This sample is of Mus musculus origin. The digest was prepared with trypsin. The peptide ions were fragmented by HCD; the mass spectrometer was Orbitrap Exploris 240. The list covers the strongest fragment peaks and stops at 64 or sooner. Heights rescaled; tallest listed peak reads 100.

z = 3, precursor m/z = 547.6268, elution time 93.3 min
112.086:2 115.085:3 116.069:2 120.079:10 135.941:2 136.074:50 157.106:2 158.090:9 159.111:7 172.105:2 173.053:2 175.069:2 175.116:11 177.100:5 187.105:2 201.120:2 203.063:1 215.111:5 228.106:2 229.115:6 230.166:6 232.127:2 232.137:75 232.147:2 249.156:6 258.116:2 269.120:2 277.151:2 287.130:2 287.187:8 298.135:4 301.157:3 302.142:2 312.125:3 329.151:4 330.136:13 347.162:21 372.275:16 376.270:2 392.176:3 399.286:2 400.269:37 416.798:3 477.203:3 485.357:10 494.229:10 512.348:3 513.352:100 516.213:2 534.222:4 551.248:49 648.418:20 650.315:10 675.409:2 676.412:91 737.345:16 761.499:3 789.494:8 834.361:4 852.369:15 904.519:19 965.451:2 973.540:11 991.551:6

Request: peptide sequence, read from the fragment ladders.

Neutral precursor mass: 1639.859 Da, from m/z 547.6268 at charge 3+.

y ions in order from the C-terminus, measured from water plus a proton (19.018):
y1 175.116: +156.098 = R
y2 232.137: +57.021 = G
y3 347.162: +115.025 = perhaps D
y4 494.229: +147.067 = F
y5 551.248: +57.019 = G
y6 650.315: +99.067 = V
y7 737.345: +87.030 = S
y8 852.369: +115.024 = D
y9 965.451: +113.082 = L/I
From the end of the y ladder to the whole peptide (MH+): 675.41 = residues left unassigned

b series | from N-terminus | start H+ (1.007):
b1 287.187: +286.180 = G with the terminal +229.16
b2 400.269: +113.082 = L/I
b3 513.352: +113.083 = L/I
b4 676.412: +163.060 = Y
b5 789.494: +113.082 = L/I
b6 904.519: +115.025 = D
b7 991.551: +87.032 = S

Putting the steps together: (tmt)-GLLYLDSVGF[115.025 Da]GR. This is not a full sequence. L is written for L/I.

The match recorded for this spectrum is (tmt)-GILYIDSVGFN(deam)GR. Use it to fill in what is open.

- N(deam): calculated 115.027, observed 115.025
Calculated mass 1639.877 Da; observed 1639.859 Da.

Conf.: firm
Explained peaks: y1 175.116 | y2 232.137 | y3 347.162 | y4 494.229 | y5 551.248 | y6 650.315 | y7 737.345 | y8 852.369 | y9 965.451 | b1 287.187 | b2 400.269 | b3 513.352 | b4 676.412 | b5 789.494 | b6 904.519 | b7 991.551 | y1-H2O 157.106 | y1-NH3 158.090 | y2-NH3 215.111 | y3-H2O 329.151 | y3-NH3 330.136 | y4-NH3 477.203 | y5-NH3 534.222 | y8-H2O 834.361 | b7-H2O 973.540 | a2 372.275 | a3 485.357 | a4 648.418 | a5 761.499 | int. SV-CO 159.111 | int. N(deam)G 173.053 | int. DS-CO 175.069 | int. SV 187.105 | int. ID-CO 201.120 | int. DS 203.063 | int. ID 229.115 | int. LY-CO 249.156 | int. LY 277.151 | int. YID 392.176 | imm. R-NH3 112.086 | imm. F 120.079 | imm. Y 136.074 | intact tag 230.166